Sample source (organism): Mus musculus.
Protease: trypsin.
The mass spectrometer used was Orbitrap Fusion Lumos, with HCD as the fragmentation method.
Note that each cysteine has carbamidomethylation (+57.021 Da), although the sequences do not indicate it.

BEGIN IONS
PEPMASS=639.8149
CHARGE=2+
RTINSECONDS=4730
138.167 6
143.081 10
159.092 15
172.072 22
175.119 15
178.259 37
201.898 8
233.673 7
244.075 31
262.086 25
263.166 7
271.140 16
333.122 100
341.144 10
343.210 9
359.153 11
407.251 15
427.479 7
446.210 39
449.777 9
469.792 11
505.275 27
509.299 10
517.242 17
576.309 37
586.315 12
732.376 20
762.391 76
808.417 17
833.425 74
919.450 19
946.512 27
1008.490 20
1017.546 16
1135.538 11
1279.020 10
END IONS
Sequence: (+43.01)-SMALAWASSGVR
Probability: 90%
Modifications: carbamylation on the N-terminus
Formula: C54H87N17O17S
Calculated mass: 1277.6187 Da
Matched intensity: 62%
Bond coverage: 7 of 11
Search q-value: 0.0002
Protein's organism: Mus musculus
Assignments: 159.092: imm W; 175.119: y1; 244.075: b2-H2O; 262.086: b2; 333.122: b3; 446.210: b4; 505.275: y5; 517.242: b5; 576.309: y6; 762.391: y7; 833.425: y8; 946.512: y9; 1017.546: y10